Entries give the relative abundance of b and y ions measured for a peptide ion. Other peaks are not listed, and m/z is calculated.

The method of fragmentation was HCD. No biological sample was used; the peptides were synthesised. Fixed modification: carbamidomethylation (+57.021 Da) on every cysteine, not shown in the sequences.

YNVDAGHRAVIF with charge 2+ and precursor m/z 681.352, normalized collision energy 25
<peaks>
[1196.617]=10 b11
[1084.590]=130 y10
[1083.533]=100 b10
[985.521]=220 y9
[984.465]=20 b9
[913.427]=30 b8
[870.494]=130 y8
[799.457]=140 y7
[757.326]=30 b7
[742.436]=60 y6
[620.267]=20 b6
[605.377]=40 y5
[599.820]=140 y11^2+
[598.812]=999 b11^2+
[563.246]=30 b5
[542.270]=959 b10^2+
[492.736]=230 b9^2+
[492.209]=90 b4
[457.217]=20 b8^2+
[435.751]=20 y8^2+
[377.182]=100 b3
[279.170]=160 y2
[278.114]=500 b2
[166.086]=50 y1
</peaks>

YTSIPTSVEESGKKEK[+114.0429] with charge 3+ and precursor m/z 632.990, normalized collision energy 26
<peaks>
[1432.728]=10 y12
[1048.527]=20 y8
[919.484]=10 y7
[867.449]=140 y15^2+
[816.926]=509 y14^2+
[790.442]=10 y6
[773.410]=70 y13^2+
[716.868]=999 y12^2+
[668.341]=30 y11^2+
[617.817]=20 y10^2+
[465.234]=10 b4
[352.150]=20 b3
[265.118]=120 b2
</peaks>

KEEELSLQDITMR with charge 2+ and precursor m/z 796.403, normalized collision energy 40
<peaks>
[1463.705]=115 y12
[1334.662]=262 y11
[1205.620]=229 y10
[1076.577]=442 y9
[1072.516]=33 b9
[963.493]=885 y8
[876.461]=295 y7
[763.377]=311 y6
[716.346]=33 b6
[635.318]=229 y5
[629.314]=49 b5
[520.291]=999 y4
[516.230]=82 b4
[407.207]=246 y3
[387.187]=98 b3
[306.159]=180 y2
[258.145]=197 b2
[175.119]=983 y1
</peaks>

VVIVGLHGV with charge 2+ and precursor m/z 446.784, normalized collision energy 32
<peaks>
[793.493]=100 y8
[694.425]=669 y7
[581.341]=559 y6
[482.272]=529 y5
[425.251]=80 y4
[347.716]=10 y7^2+
[312.228]=100 b3
[312.167]=999 y3
[291.174]=10 y6^2+
[199.144]=749 b2
</peaks>

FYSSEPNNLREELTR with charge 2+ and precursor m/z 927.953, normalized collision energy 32
<peaks>
[1680.786]=80 b14
[1579.739]=20 b13
[1466.655]=80 b12
[1241.660]=40 y10
[1208.569]=60 b10
[939.384]=20 b8
[854.418]=50 y14^2+
[772.887]=110 y13^2+
[729.371]=50 y12^2+
[685.855]=40 y11^2+
[647.336]=90 y5
[621.333]=999 y10^2+
[614.246]=40 b5
[518.293]=120 y4
[515.786]=30 y8^2+
[485.203]=20 b4
[398.171]=110 b3
[389.251]=210 y3
[311.139]=210 b2
[276.167]=60 y2
[175.119]=380 y1
</peaks>

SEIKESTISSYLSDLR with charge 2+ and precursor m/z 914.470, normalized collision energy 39
<peaks>
[1498.775]=80 y13
[1370.680]=330 y12
[1241.637]=400 y11
[1154.605]=150 y10
[1053.557]=170 y9
[940.473]=320 y8
[853.441]=120 y7
[766.409]=50 y6
[749.891]=20 y13^2+
[674.336]=20 b6
[603.346]=40 y5
[587.304]=90 b5
[490.262]=40 y4
[458.261]=30 b4
[403.230]=20 y3
[330.166]=50 b3
[288.203]=999 y2
[217.082]=460 b2
[175.119]=290 y1
</peaks>

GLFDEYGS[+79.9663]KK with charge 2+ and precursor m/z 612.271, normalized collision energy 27
<peaks>
[1053.429]=719 y8
[906.360]=829 y7
[791.333]=290 y6
[725.314]=100 b6
[662.291]=370 y5
[583.760]=70 y9^2+
[562.251]=220 b5
[527.218]=609 y8^2+
[499.228]=130 y4
[453.684]=50 y7^2+
[442.206]=40 y3
[433.208]=340 b4
[318.181]=390 b3
[275.208]=200 y2
[171.113]=999 b2
[147.113]=330 y1
</peaks>

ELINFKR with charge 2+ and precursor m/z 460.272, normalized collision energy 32
<peaks>
[790.493]=50 y6
[677.409]=839 y5
[564.325]=999 y4
[450.282]=300 y3
[395.750]=50 y6^2+
[339.208]=140 y5^2+
[303.214]=100 y2
[282.666]=90 y4^2+
[243.134]=220 b2
[175.119]=549 y1
</peaks>

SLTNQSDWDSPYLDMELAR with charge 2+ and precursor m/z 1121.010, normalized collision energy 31
<peaks>
[1939.849]=20 y16
[1825.806]=40 y15
[1697.748]=350 y14
[1610.716]=250 y13
[1495.689]=380 y12
[1309.609]=529 y11
[1194.582]=779 y10
[1134.470]=30 b10
[1107.550]=999 y9
[1047.438]=10 b9
[1010.498]=80 y8
[932.411]=30 b8
[847.434]=180 y7
[746.332]=50 b7
[734.350]=350 y6
[631.305]=40 b6
[619.323]=470 y5
[554.279]=20 y9^2+
[544.273]=100 b5
[488.283]=130 y4
[416.214]=90 b4
[359.240]=160 y3
[302.171]=110 b3
[246.156]=130 y2
[201.123]=170 b2
[175.119]=150 y1
</peaks>

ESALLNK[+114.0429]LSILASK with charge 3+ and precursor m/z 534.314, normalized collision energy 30
<peaks>
[1087.647]=50 y9
[1070.584]=20 b9
[973.604]=60 y8
[870.468]=30 b7
[736.446]=30 y13^2+
[731.466]=410 y7
[692.930]=50 y12^2+
[684.398]=20 b12^2+
[657.411]=60 y11^2+
[628.330]=20 b6
[618.382]=999 y6
[600.869]=250 y10^2+
[544.327]=210 y9^2+
[531.350]=200 y5
[514.287]=30 b5
[487.306]=150 y8^2+
[418.266]=330 y4
[401.203]=30 b4
[309.695]=20 y6^2+
[305.182]=230 y3
[288.119]=40 b3
[234.145]=170 y2
[217.082]=30 b2
[147.113]=80 y1
</peaks>

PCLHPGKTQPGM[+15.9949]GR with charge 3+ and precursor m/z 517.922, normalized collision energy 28
<peaks>
[1044.526]=120 y10
[1019.509]=40 b9
[790.403]=110 b7
[762.356]=160 y7
[727.853]=370 y13^2+
[662.308]=80 b6
[661.309]=140 y6
[647.838]=370 y12^2+
[591.296]=350 y11^2+
[587.295]=40 b11^2+
[533.250]=999 y5
[522.766]=949 y10^2+
[510.258]=430 b9^2+
[508.234]=400 b4
[474.240]=60 y9^2+
[446.229]=160 b8^2+
[445.729]=40 y8^2+
[436.197]=60 y4
[395.705]=140 b7^2+
[381.682]=60 y7^2+
[371.175]=250 b3
[267.129]=170 y5^2+
[258.091]=420 b2
[175.119]=40 y1
</peaks>

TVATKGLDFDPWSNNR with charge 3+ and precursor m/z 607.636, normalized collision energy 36
<peaks>
[1320.597]=100 y11
[1150.491]=30 y9
[1048.531]=100 b10
[1035.464]=30 y8
[888.396]=70 y7
[810.892]=20 y14^2+
[786.436]=20 b8
[775.373]=70 y13^2+
[773.369]=999 y6
[724.849]=30 y12^2+
[676.316]=529 y5
[558.325]=30 b6
[490.237]=599 y4
[403.205]=100 y3
[387.188]=280 y6^2+
[289.162]=20 y2
[272.160]=20 b3
[201.123]=280 b2
[175.119]=110 y1
</peaks>

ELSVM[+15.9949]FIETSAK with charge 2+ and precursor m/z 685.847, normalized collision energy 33
<peaks>
[1128.561]=460 y10
[1041.529]=180 y9
[942.460]=949 y8
[795.425]=999 y7
[648.356]=509 y6
[621.326]=30 y11^2+
[576.270]=40 b5
[535.272]=569 y5
[521.268]=100 y9^2+
[471.734]=230 y8^2+
[406.230]=480 y4
[330.166]=130 b3
[305.182]=270 y3
[243.134]=360 b2
[218.150]=120 y2
[147.113]=230 y1
</peaks>